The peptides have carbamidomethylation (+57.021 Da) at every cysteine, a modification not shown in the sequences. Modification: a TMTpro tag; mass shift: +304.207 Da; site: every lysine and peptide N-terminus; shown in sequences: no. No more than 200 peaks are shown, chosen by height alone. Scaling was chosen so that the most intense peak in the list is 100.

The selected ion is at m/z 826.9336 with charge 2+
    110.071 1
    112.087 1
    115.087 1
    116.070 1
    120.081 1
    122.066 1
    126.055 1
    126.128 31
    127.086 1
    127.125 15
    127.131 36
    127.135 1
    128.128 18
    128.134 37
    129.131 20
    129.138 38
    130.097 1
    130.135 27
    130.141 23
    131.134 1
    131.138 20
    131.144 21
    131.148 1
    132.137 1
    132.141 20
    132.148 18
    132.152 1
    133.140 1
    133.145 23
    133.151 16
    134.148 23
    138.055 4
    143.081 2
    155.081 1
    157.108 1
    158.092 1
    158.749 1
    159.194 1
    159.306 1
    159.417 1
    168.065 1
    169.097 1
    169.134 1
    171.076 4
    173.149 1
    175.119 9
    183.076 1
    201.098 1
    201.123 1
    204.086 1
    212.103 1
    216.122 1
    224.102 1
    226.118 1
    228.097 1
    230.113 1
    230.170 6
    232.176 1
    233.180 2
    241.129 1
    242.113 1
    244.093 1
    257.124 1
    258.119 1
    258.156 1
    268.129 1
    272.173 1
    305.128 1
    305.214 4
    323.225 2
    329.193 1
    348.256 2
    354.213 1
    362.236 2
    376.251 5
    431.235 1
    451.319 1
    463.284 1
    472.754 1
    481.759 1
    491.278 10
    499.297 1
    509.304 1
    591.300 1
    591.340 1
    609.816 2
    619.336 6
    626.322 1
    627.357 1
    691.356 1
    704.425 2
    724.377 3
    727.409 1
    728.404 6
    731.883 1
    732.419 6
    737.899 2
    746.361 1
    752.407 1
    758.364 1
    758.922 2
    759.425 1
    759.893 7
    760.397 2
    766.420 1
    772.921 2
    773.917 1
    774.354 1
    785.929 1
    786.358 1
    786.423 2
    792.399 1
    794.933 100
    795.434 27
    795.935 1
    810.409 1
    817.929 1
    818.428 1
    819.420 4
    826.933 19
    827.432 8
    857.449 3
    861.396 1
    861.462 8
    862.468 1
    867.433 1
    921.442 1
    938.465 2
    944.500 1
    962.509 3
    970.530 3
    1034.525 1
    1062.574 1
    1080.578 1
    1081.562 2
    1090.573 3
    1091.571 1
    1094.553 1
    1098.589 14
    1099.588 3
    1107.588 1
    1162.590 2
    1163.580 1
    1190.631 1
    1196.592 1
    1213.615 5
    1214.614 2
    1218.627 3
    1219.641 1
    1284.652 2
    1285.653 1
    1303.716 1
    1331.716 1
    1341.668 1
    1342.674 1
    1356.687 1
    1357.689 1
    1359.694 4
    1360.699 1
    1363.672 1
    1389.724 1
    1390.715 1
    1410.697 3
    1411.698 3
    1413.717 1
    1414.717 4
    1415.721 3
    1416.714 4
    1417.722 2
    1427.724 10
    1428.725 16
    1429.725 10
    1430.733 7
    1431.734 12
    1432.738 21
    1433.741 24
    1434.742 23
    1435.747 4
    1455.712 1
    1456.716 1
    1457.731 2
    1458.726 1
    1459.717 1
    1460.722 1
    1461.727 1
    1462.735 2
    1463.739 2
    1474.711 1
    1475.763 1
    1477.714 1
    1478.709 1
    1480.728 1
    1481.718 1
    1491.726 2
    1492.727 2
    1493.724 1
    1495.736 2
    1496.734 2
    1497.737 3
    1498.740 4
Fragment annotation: 175.119 (y1 +R); 691.356 (y5); 792.399 (y6 +T); 921.442 (y7 +E); 1034.525 (y8 +I); 1162.590 (y9 +Q); 376.251 (b1 +A); 491.278 (b2 +D); 619.336 (b3 +Q); 732.419 (b4 +I); 861.462 (b5 +E); 962.509 (b6 +T); 1090.573 (b7 +Q); 1218.627 (b8 +Q); 1331.716 (b9 +L); 157.108 (y1-H2O); 158.092 (y1-NH3); 258.156 (y2-CH4SO); 305.128 (y2-NH3); 499.297 (y4-CH4SO); 627.357 (y5-CH4SO); 728.404 (y6-CH4SO); 857.449 (y7-CH4SO); 970.530 (y8-CH4SO); 1098.589 (y9-CH4SO); 1213.615 (y10-CH4SO); 944.500 (b6-H2O); 348.256 (a1); 463.284 (a2); 591.340 (a3); 704.425 (a4); 1062.574 (a7); 1190.631 (a8); 1303.716 (a9); 794.933 (prec-CH4SO++); 817.929 (prec-H2O++); 826.933 (prec++); 112.087 (immonium R-NH3); 305.214 (intact tag); 126.128 (reporter ion); 127.125 (reporter ion); 127.131 (reporter ion); 127.135 (reporter ion); 128.128 (reporter ion); 128.134 (reporter ion); 129.131 (reporter ion); 129.138 (reporter ion); 130.135 (reporter ion); 130.141 (reporter ion); 131.134 (reporter ion); 131.138 (reporter ion); 131.144 (reporter ion); 131.148 (reporter ion); 132.137 (reporter ion); 132.141 (reporter ion); 132.148 (reporter ion); 132.152 (reporter ion); 133.140 (reporter ion); 133.145 (reporter ion); 133.151 (reporter ion); 134.148 (reporter ion); 795.434 (prec-CH4SO++ M+1); 795.935 (prec-CH4SO++ M+2); 818.428 (prec-H2O++ M+1); 827.432 (prec++ M+1); 862.468 (b5 M+1); 1091.571 (b7 M+1); 1099.588 (y9-CH4SO M+1); 1214.614 (y10-CH4SO M+1)
Candidate: ADQIETQQLM[+15.9949]R 99%
Elemental formula: C62[13C]7H118N18[15N]2O24S | Calculated monoisotopic mass: 1651.8524 Da | Precursor error: +0.1 ppm | Explained intensity: 69% | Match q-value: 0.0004

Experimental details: The sample was taken from Homo sapiens. The protease used was trypsin. Peptides were fragmented with HCD and the spectra were recorded on Orbitrap Exploris 480.